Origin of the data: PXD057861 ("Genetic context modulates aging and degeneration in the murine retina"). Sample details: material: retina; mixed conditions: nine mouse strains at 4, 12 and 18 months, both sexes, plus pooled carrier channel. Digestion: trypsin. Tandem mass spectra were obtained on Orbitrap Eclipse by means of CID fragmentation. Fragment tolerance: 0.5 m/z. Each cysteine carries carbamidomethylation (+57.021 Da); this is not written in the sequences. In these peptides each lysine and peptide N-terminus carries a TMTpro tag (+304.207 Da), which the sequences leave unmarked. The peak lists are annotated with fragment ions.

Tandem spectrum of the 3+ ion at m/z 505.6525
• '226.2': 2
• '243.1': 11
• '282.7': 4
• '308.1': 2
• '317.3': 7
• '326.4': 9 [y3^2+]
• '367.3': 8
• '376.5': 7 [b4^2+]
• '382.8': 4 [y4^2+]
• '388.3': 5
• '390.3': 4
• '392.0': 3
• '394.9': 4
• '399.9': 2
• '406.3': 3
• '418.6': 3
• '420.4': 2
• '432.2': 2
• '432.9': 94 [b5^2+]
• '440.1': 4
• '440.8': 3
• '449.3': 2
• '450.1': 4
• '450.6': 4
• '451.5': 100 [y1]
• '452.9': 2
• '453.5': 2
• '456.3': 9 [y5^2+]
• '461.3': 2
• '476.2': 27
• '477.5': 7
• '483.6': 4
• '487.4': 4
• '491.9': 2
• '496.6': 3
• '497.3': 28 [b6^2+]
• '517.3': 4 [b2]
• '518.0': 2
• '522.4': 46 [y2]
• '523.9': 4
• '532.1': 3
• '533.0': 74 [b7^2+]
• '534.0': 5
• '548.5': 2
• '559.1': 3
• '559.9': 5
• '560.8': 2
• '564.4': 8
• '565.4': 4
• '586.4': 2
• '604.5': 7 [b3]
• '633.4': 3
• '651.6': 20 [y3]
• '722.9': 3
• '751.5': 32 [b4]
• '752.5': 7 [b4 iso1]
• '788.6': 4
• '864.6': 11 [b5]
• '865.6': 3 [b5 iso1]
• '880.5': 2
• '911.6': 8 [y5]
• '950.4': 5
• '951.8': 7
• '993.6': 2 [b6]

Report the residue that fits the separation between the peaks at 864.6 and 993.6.
Observed difference: 129.0. Matching residue: glutamate (E). Residue mass: 129.0.

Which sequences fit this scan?
LVSFLEAK 0.99

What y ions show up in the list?
y1, y2, y3, y4 and y5.

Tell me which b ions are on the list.
b2, b3, b4, b5, b6 and b7.